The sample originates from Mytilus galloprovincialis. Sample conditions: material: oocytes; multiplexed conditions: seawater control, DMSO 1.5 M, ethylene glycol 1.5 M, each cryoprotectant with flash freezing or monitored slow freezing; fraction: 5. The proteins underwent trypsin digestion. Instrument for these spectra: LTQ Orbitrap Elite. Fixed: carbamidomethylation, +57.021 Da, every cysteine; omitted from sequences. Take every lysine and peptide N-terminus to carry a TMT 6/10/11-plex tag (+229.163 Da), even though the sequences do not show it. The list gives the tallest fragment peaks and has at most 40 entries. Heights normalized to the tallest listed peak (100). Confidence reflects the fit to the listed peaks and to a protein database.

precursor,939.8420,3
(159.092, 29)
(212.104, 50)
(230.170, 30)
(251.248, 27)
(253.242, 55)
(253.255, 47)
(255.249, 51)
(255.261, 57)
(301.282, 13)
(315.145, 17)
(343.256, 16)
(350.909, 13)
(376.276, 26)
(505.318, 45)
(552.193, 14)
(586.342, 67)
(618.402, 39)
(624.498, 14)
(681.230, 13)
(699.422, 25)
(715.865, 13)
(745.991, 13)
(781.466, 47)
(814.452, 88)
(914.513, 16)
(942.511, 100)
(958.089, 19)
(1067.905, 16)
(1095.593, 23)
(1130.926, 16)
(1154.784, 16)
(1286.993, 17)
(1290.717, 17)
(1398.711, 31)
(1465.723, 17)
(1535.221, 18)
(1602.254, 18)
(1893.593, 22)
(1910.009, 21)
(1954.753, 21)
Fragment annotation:
* 376.276 = y1 +K
* 505.318 = y2 +E
* 618.402 = y3 +I
* 781.466 = y4 +Y
* 1095.593 = y6 +WQ
* 343.256 = b1 +L
* 586.342 = b3 +QD
* 699.422 = b4 +L
* 814.452 = b5 +D
* 942.511 = b6 +Q
* 914.513 = a6
* 212.104 = internal-PN
* 315.145 = internal-WQ
* 159.092 = imm. W
* 230.170 = whole tag
Possible peptides:
1. LQDLDQLLDDPNIWQYIEK | secure, 99%
Mods: only the fixed ones
Calculated mass: 2816.5002 Da
Matched intensity: 52%
Backbone bonds with an ion: 10 of 18
Order not fixed by the main ion series: Q2-D3, L7-I13, W14-Q15